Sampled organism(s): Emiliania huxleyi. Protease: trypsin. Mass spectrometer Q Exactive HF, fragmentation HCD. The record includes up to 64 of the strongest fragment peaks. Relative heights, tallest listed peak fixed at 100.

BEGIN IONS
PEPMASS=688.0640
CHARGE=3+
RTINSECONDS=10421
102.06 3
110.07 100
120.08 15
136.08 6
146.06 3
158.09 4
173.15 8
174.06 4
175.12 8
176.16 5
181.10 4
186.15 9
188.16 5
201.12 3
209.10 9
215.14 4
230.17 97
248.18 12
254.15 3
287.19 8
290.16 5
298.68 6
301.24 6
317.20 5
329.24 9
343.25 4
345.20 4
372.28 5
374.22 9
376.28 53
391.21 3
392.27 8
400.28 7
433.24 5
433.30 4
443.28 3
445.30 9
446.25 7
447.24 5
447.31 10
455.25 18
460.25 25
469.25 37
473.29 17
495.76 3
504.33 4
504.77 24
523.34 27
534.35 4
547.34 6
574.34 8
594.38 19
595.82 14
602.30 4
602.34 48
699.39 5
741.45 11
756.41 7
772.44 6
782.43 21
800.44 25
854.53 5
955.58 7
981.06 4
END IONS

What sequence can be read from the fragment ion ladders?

A neutral mass of 2061.170 Da follows from the precursor at m/z 688.0640 with charge 3+.

y ladder, starting at 19.018 for water plus a proton, read from the C-terminus:
y1 376.28: +357.26 = K(+229.16)
y2 523.34: +147.06 = F
y3 594.38: +71.04 = A
y4 741.45: +147.07 = F
y5 854.53: +113.08 = L/I
y6 955.58: +101.05 = T
Delta (MH+ - last y): 1106.60 = residues left unassigned

The b series is read from the N-terminus and starts from a proton (1.007):
b1 317.20: +316.19 = S with the terminal +229.16
b2 374.22: +57.02 = G
b3 473.29: +99.07 = V
b4 602.34: +129.05 = E
b5 699.39: +97.05 = P
b6 800.44: +101.05 = T

Given the precursor mass, the b ion at 800.44 and the y ion at 955.58 break bonds that are 307.16 apart: residues left unassigned

Together the steps give [TMT6plex]-SGVEPT[307.16 Da]TLFAFK[TMT6plex], with each open stretch written as its mass. L stands for leucine or isoleucine, which have the same mass.

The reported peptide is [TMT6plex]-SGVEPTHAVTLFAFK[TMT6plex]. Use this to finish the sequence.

HAV accounts for the 307.16 gap (calc. 307.164).
Its calculated mass is 2061.166 Da, and the precursor gives 2061.170.

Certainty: secure, 99%
Fragment ions: 110.07 = Imm-H; 230.17 = cleaved tag; 376.28 = y1; 602.34 = b4; 469.25 = b7²⁺; 523.34 = y2; 800.44 = b6; 460.25 = b7-H2O²⁺; 504.77 = b8²⁺; 782.43 = b6-H2O; 594.38 = y3; 473.29 = b3; 120.08 = Imm-F; 595.82 = b10-H2O²⁺; 741.45 = y4; 445.30 = a3; 374.22 = b2; 209.10 = internal HA; 574.34 = a4; 955.58 = y6; 772.44 = a6; 317.20 = b1; 854.53 = y5; 699.39 = b5; 215.14 = internal TL; 495.76 = b8-H2O²⁺; 201.12 = internal VT; 102.06 = Imm-E